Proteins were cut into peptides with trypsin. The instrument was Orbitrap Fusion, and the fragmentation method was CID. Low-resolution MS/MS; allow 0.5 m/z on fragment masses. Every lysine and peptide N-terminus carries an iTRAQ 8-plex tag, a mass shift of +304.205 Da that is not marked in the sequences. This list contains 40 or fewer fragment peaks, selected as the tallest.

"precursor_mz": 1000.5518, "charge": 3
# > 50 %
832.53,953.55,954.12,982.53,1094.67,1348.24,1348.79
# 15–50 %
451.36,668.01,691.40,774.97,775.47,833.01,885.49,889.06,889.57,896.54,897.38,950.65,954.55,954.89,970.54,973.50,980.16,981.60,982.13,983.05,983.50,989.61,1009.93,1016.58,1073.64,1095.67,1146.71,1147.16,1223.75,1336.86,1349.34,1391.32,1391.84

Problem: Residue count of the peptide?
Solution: Residue count: 18.

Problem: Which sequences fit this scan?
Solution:
1) VKLEQQVDDLEGSLEQEK (high)

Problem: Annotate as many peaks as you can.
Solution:
mz,ion
451.36,y1
668.01,b6++
691.40,y3-NH3
832.53,b9++
889.06,b10++
950.65,y5
953.55,b11++
982.53,b12++
1016.58,b13-H2O++
1094.67,y7
1095.67,y7 isotope
1146.71,b15++
1223.75,y8
1336.86,y9

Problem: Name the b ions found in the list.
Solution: b6, b9, b10, b11, b12 and b15.